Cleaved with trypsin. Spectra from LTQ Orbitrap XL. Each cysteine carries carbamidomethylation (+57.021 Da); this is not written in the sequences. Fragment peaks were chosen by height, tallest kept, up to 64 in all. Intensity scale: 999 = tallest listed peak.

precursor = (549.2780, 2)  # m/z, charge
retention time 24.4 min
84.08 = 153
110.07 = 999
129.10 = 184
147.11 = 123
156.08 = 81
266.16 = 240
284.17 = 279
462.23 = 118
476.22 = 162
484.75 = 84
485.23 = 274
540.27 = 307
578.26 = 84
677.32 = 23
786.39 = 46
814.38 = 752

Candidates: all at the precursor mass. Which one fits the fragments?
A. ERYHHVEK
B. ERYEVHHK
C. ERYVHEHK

B - ERYEVHHK. Count of matched b and y ions: 3 for A, 7 for B and 5 for C.

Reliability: confident, 99%
Peak assignments: 84.08 = K-17 immonium; 110.07 = H immonium; 129.10 = y1-18; 147.11 = y1; 266.16 = y2-18; 284.17 = y2; 476.22 = b7^2+; 484.75 = y7^2+; 540.27 = precursor-18^2+; 578.26 = b4; 677.32 = b5; 786.39 = a6; 814.38 = b6